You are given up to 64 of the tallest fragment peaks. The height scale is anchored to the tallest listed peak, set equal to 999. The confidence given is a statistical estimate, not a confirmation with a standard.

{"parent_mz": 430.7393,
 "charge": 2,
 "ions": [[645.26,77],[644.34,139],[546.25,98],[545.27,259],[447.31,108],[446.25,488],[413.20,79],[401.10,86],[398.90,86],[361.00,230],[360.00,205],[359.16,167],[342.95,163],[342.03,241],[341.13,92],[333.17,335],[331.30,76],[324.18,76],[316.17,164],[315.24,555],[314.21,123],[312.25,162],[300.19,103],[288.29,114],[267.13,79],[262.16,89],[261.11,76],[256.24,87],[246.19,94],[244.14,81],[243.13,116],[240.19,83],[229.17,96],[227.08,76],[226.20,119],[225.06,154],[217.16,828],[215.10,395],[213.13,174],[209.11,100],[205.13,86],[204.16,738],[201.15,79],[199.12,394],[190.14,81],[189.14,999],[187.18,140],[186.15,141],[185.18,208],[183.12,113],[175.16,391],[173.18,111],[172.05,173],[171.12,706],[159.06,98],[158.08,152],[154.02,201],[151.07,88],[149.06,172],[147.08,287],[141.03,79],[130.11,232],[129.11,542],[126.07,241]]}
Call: SEVVLEGK (confidence 90%) / VSEVLSGK(ac) (confidence 5%)
More than one sequence is compatible with the scan.
Formula: C37H65N9O14
Calculated monoisotopic mass: 859.4651 Da
Share of listed intensity explained: 40%
Bonds covered: 6 of 7
Observed mass: 859.464 Da
Residues whose order the peaks leave open: S1-E2
Fragment assignments under the best match:
* 129.11 = y1-H2O
* 147.08 = y1
* 189.14 = a2
* 199.12 = b2-H2O
* 204.16 = y2
* 217.16 = b2
* 333.17 = y3
* 446.25 = y4
* 447.31 = y4 isotope
* 545.27 = y5
* 546.25 = y5 isotope
* 644.34 = y6
* 645.26 = y6 isotope

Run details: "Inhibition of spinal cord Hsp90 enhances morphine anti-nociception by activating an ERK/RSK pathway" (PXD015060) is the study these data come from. The sample was prepared from Mus musculus. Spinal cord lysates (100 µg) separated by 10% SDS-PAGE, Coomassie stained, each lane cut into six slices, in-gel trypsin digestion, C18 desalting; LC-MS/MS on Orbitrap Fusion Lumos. Recorded for this sample: material: spinal cord lysate; extract: SDS-PAGE gel slice, in-gel trypsin digest. For these measurements the instrument was Orbitrap Fusion Lumos. Expect fragment mass errors of up to 0.5 m/z.